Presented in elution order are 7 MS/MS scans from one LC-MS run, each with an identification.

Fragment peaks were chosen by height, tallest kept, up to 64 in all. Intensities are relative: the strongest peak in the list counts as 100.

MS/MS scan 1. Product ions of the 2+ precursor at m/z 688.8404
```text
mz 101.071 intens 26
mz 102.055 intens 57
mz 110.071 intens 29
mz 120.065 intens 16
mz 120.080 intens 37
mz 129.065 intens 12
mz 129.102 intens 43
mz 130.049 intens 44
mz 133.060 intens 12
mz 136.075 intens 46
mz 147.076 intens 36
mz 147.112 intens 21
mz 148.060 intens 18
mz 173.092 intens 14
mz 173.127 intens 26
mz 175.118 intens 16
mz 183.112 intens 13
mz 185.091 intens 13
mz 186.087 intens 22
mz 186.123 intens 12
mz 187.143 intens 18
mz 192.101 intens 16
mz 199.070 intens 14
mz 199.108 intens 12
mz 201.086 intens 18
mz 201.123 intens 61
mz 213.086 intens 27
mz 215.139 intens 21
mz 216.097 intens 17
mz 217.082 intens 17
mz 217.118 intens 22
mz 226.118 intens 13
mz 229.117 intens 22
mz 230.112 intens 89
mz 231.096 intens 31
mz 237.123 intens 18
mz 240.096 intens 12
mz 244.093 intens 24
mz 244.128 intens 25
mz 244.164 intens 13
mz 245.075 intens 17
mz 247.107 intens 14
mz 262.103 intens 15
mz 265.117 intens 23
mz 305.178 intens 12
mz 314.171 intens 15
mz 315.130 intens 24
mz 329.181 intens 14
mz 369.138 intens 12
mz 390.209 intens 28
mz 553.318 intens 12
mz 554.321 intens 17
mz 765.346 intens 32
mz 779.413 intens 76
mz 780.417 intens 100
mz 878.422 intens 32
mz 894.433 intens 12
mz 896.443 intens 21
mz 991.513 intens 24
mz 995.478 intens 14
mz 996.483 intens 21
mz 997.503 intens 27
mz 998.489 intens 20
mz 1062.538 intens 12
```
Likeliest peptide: ANEALIAEMETGK, probability 90%
Protein's organism: Blautia producta | Residues the ladder does not order: A1-N2, A7-E10, T11-G12
Fragment ions:
- 147.11: y1 +K
- 305.18: y3 +TG
- 765.35: y7
- 878.42: y8 +I
- 991.51: y9 +L
- 1062.54: y10 +A
- 186.09: b2 +AN
- 315.13: b3 +E
- 129.10: y1-H2O
- 186.12: y2-H2O
- 369.14: b4-NH3
- 102.06: E immonium

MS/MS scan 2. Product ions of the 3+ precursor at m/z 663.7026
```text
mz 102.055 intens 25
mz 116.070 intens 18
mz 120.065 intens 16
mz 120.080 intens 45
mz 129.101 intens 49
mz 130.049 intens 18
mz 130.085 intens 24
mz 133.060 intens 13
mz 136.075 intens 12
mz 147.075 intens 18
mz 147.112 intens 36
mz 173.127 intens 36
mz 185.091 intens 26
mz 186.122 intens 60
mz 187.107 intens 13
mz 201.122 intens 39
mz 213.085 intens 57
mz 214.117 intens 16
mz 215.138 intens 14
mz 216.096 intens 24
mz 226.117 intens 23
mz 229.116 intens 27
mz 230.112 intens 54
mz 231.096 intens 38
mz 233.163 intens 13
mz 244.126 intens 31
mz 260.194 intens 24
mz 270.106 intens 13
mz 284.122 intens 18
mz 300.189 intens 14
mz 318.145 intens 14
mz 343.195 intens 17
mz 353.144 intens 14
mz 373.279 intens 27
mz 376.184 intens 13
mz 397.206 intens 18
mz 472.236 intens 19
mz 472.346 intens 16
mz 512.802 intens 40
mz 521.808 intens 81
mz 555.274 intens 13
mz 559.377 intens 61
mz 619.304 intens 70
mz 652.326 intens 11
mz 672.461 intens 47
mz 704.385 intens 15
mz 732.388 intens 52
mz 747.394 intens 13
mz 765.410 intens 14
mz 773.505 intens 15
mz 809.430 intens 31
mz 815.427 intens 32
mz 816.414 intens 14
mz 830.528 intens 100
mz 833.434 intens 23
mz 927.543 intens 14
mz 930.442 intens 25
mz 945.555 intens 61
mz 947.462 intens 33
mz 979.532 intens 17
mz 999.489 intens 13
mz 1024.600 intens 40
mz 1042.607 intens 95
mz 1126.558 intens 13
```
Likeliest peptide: DKVEFITNPDGTISVLIK, probability 99%
Protein's organism: Blautia producta | Residues the ladder does not order: D1-K2
Fragment ions:
- 147.11: y1 +K
- 260.19: y2 +I
- 373.28: y3 +L
- 472.35: y4 +V
- 559.38: y5 +S
- 672.46: y6 +I
- 773.51: y7 +T
- 830.53: y8 +G
- 945.56: y9 +D
- 1042.61: y10 +P
- 521.81: y10^2
- 244.13: b2 +DK
- 343.20: b3 +V
- 472.24: b4 +E
- 619.30: b5 +F
- 732.39: b6 +I
- 833.43: b7 +T
- 129.10: y1-H2O
- 130.09: y1-NH3
- 927.54: y9-H2O
- 1024.60: y10-H2O
- 512.80: y10-H2O^2
- 226.12: b2-H2O
- 815.43: b7-H2O
- 816.41: b7-NH3
- 930.44: b8-NH3
- 173.13: int. IS-CO
- 185.09: int. PD-CO
- 187.11: int. SV
- 201.12: int. IS
- 213.09: int. PD
- 215.14: int. IT
- 216.10: int. TN
- 229.12: int. VE
- 270.11: int. PDG
- 300.19: int. ISV
- 376.18: int. VEF
- 102.06: E immonium
- 120.08: F immonium

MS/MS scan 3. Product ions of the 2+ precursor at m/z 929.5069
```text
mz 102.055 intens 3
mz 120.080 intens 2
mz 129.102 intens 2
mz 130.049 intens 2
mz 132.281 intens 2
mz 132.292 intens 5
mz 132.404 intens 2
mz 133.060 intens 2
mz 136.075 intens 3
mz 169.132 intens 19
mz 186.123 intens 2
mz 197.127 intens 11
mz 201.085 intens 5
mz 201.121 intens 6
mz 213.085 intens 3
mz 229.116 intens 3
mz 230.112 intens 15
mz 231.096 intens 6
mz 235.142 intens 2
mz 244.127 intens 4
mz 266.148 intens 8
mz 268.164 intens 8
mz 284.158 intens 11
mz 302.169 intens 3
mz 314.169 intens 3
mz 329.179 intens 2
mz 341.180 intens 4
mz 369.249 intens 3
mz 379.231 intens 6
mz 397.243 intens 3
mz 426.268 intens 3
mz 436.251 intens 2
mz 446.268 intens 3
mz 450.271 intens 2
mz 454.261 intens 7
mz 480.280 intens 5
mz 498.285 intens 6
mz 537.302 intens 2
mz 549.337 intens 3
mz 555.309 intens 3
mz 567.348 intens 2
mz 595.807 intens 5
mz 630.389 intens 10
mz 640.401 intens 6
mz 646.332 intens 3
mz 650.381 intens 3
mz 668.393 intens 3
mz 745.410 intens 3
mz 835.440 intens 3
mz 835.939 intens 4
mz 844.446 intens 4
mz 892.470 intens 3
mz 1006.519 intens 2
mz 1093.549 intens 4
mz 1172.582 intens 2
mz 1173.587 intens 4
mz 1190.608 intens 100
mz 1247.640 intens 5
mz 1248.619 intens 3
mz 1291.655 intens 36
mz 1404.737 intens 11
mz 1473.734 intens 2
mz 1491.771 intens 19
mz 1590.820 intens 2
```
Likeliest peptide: GLPVSLTPSNFDALATVR, probability 99%
Protein's organism: Blautia producta | Residues the ladder does not order: G1-L2, N10-F11, A13-L14, A15-R18
Fragment ions:
- 446.27: y4
- 630.39: y6 +AL
- 745.41: y7 +D
- 1006.52: y9 +NF
- 1093.55: y10 +S
- 1190.61: y11 +P
- 595.81: y11^2
- 1291.66: y12 +T
- 646.33: y12^2
- 1404.74: y13 +L
- 1491.77: y14 +S
- 1590.82: y15 +V
- 844.45: y16^2 +P
- 268.16: b3 +GLP
- 454.26: b5 +VS
- 567.35: b6 +L
- 668.39: b7 +T
- 1172.58: y11-H2O
- 1173.59: y11-NH3
- 835.44: y16-H2O^2
- 835.94: y16-NH3^2
- 892.47: y17-NH3^2
- 436.25: b5-H2O
- 549.34: b6-H2O
- 650.38: b7-H2O
- 426.27: a5
- 640.40: a7
- 169.13: int. PV-CO
- 197.13: int. PV
- 201.12: int. SL
- 266.15: int. PVS-H2O
- 284.16: int. PVS
- 302.17: int. SLT
- 397.24: int. LPVS
- 498.29: int. PVSLT
- 120.08: F immonium

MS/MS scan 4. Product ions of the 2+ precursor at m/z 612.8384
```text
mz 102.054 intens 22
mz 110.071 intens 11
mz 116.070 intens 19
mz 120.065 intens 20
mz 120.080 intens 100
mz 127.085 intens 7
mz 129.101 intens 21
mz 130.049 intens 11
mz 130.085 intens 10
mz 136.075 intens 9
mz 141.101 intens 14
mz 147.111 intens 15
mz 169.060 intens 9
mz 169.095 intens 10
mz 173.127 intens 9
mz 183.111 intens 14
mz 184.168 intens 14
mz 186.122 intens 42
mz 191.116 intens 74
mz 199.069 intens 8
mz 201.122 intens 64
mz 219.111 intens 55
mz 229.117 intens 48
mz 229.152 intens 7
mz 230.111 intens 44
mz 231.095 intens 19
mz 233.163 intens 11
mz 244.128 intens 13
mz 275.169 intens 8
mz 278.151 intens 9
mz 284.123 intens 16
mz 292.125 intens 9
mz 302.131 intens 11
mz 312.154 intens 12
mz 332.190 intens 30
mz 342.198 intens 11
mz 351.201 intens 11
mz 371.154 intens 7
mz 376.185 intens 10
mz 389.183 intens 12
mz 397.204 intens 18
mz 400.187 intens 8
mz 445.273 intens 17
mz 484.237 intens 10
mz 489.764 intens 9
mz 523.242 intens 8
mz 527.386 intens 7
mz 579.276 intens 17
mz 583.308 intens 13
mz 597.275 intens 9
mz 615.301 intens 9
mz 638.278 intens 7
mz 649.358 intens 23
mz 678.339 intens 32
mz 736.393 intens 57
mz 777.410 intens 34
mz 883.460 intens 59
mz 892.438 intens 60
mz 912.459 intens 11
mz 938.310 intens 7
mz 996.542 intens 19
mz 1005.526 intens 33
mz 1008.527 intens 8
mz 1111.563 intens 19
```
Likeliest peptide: IDIFSGFLGAGK, probability 90%
Protein's organism: Blautia producta | Residues the ladder does not order: G6-F7, A10-G11
Fragment ions:
- 147.11: y1 +K
- 275.17: y3 +AG
- 332.19: y4 +G
- 445.27: y5 +L
- 649.36: y7 +GF
- 736.39: y8 +S
- 883.46: y9 +F
- 996.54: y10 +I
- 1111.56: y11 +D
- 229.12: b2 +ID
- 342.20: b3 +I
- 129.10: y1-H2O
- 130.09: y1-NH3
- 186.12: y2-H2O
- 201.12: a2
- 292.13: int. FSG
- 376.19: int. DIF
- 120.08: F immonium
Further peaks fit a co-eluting peptide: AFIDVVTAEMK, 2+, precursor 612.32. Ions: b2 219.11, y2 278.15, y5 579.28, y6 678.34, y7 777.41, y8 892.44, y9 1005.53

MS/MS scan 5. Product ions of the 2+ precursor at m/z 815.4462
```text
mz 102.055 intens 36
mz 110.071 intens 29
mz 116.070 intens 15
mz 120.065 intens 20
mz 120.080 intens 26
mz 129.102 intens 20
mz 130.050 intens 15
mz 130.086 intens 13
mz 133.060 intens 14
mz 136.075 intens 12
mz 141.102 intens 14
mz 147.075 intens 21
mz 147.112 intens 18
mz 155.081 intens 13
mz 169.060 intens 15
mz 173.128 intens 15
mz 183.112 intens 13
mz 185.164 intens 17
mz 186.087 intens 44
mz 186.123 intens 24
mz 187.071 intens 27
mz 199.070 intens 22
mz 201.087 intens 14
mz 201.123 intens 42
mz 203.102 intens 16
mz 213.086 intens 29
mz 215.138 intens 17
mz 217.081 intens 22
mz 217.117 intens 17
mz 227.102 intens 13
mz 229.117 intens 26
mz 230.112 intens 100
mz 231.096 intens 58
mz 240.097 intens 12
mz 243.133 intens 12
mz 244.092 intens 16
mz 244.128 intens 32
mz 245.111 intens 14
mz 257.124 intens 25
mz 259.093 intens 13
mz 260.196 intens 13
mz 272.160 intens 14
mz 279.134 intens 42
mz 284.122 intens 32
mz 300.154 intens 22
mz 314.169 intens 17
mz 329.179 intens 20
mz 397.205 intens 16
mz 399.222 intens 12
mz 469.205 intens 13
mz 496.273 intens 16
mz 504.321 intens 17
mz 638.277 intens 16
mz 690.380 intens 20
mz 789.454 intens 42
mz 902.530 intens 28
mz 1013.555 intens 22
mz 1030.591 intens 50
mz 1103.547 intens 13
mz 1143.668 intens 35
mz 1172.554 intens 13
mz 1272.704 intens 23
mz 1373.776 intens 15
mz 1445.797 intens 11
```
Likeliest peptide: GQATEIQIVADMILK, probability 99%
Protein's organism: Blautia producta | Residues the ladder does not order: G1-Q2, A10-D11, M12-I13
Fragment ions:
- 147.11: y1 +K
- 260.20: y2 +L
- 504.32: y4 +MI
- 690.38: y6 +AD
- 789.45: y7 +V
- 902.53: y8 +I
- 1030.59: y9 +Q
- 1143.67: y10 +I
- 1272.70: y11 +E
- 1373.78: y12 +T
- 186.09: b2 +GQ
- 257.12: b3 +A
- 129.10: y1-H2O
- 130.09: y1-NH3
- 1013.56: y9-NH3
- 169.06: b2-NH3
- 240.10: b3-NH3
- 469.21: b5-H2O
- 399.22: int. IVAD
- 102.06: E immonium

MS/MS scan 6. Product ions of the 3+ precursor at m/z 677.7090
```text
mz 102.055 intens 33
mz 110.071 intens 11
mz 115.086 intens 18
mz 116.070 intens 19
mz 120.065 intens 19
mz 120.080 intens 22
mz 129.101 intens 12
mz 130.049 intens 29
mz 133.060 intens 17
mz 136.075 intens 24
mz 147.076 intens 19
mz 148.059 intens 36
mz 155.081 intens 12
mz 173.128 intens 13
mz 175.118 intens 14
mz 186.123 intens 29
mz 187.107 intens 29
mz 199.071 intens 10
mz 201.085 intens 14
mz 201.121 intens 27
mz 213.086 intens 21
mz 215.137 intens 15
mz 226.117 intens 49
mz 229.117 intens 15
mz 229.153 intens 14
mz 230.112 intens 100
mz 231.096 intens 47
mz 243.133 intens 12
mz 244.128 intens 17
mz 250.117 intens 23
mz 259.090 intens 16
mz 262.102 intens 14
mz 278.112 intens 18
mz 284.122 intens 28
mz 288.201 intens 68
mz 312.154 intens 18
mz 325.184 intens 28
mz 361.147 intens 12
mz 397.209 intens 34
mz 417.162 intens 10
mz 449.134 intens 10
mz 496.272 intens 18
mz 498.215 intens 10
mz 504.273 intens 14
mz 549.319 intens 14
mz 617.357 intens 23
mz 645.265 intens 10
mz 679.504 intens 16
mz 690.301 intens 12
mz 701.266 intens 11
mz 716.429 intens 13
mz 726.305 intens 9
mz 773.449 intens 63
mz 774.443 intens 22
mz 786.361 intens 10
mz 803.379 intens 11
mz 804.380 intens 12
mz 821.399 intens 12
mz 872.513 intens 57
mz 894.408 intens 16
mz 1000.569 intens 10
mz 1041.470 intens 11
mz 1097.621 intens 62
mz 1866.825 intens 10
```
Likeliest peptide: NYTLDTLIPQVGVITDIR, probability 99%
Protein's organism: Blautia producta | Residues the ladder does not order: N1-Y2, T3-L7, T15-D16
Fragment ions:
- 175.12: y1 +R
- 288.20: y2 +I
- 504.27: y4 +TD
- 617.36: y5 +I
- 716.43: y6 +V
- 773.45: y7 +G
- 872.51: y8 +V
- 1000.57: y9 +Q
- 1097.62: y10 +P
- 549.32: y10^2
- 278.11: b2 +NY
- 821.40: b7
- 244.13: y4-NH3^2
- 361.15: b3-H2O
- 690.30: b6-H2O
- 803.38: b7-H2O
- 804.38: b7-NH3
- 250.12: a2
- 325.18: int. PQV
- 136.08: Y immonium

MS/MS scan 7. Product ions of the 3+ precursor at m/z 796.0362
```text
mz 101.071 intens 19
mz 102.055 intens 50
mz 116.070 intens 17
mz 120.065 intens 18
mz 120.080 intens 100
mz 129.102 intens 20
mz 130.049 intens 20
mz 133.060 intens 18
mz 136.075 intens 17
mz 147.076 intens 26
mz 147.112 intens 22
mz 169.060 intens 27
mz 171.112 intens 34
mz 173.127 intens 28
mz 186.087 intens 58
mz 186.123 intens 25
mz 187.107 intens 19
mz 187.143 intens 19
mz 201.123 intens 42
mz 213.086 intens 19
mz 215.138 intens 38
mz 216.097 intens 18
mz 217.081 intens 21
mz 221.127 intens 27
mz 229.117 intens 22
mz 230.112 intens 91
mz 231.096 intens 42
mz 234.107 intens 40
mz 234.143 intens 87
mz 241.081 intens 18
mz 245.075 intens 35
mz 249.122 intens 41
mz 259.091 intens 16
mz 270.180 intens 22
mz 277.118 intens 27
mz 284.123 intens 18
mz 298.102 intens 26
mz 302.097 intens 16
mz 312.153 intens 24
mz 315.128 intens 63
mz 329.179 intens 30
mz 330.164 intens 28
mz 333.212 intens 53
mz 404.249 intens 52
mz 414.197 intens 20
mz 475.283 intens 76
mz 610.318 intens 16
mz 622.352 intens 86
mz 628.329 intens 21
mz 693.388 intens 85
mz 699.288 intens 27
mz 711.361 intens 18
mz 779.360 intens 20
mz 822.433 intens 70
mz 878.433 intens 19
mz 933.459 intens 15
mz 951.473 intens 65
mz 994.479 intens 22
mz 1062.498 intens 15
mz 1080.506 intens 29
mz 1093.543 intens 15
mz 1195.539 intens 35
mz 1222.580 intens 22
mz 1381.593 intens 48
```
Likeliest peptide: GQEVTLTFEGEDEEEAFAAVSK, probability 99%
Protein's organism: Blautia producta | Residues the ladder does not order: G1-Q2, T5-L6, T7-E9
Fragment ions:
- 147.11: y1 +K
- 234.14: y2 +S
- 333.21: y3 +V
- 404.25: y4 +A
- 475.28: y5 +A
- 622.35: y6 +F
- 693.39: y7 +A
- 822.43: y8 +E
- 951.47: y9 +E
- 1080.51: y10 +E
- 1195.54: y11 +D
- 1381.59: y13 +GE
- 186.09: b2 +GQ
- 315.13: b3 +E
- 414.20: b4 +V
- 628.33: b6 +TL
- 1062.50: b10
- 129.10: y1-H2O
- 933.46: y9-H2O
- 169.06: b2-NH3
- 298.10: b3-NH3
- 610.32: b6-H2O
- 711.36: b7-H2O
- 171.11: int. AV
- 173.13: int. VT-CO
- 187.11: int. VS
- 187.14: int. TL-CO
- 201.12: int. VT
- 215.14: int. TL
- 217.08: int. ED-CO
- 221.13: int. TF-CO
- 229.12: int. EV
- 231.10: int. EE-CO
- 241.08: int. EE-H2O
- 245.08: int. ED
- 249.12: int. TF
- 259.09: int. EE
- 277.12: int. FE
- 302.10: int. GED
- 312.15: int. EVT-H2O
- 329.18: int. AAVS
- 330.16: int. EVT
- 101.07: Q immonium
- 102.06: E immonium
- 120.08: F immonium

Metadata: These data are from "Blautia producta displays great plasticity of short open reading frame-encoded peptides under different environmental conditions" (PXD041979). Sample source (organism): Blautia producta ATCC 27340 = DSM 2950. Recorded for this sample: strain: DSM 2950; genome: CP039126; material: cells; time: exponential phase; medium: YCFA; extract: low-molecular-weight fraction, basic depletion (ACN/TEAB). Protease: trypsin. The fragmentation method was HCD.